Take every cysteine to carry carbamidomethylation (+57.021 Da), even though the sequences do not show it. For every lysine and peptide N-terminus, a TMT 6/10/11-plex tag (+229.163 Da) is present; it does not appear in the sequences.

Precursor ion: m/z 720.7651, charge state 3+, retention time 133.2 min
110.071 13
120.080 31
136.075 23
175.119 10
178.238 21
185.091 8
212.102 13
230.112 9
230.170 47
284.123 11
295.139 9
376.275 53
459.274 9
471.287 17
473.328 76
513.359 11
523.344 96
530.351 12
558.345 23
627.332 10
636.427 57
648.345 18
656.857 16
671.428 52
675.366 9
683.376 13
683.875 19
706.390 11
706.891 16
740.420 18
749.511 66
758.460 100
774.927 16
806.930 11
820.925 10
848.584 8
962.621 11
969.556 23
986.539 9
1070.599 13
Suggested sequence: TQVLSPNTQNVLIFK (confidence 0.99)
Molecular formula: C93[13C]8H168N22[15N]2O27
Calculated mass: 2159.2720 Da
Precursor mass error: +0.7 ppm
Matched intensity: 63%
Bonds covered: 12 of 14
From protein: Galactokinase 2 (GALK2, A0ABI7YA10)
Order not fixed by the main ion series: T1-Q2, P6-N7
Labelled peaks:
mz,ion
120.080,imm(F)
185.091,internal SP
212.102,internal PN
230.112,internal TQ
230.170,tag ion
376.275,y1
459.274,b2
523.344,y2
530.351,a3
558.345,b3
636.427,y3
671.428,b4
749.511,y4
758.460,b5
848.584,y5
962.621,y6
969.556,b7
1070.599,b8

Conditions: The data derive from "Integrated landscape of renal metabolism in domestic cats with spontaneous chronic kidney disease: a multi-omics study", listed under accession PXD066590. Species of origin: Felis catus. The sample: material: kidney cortex. The protease used was trypsin. Measurements were performed with Orbitrap Fusion Lumos as the instrument.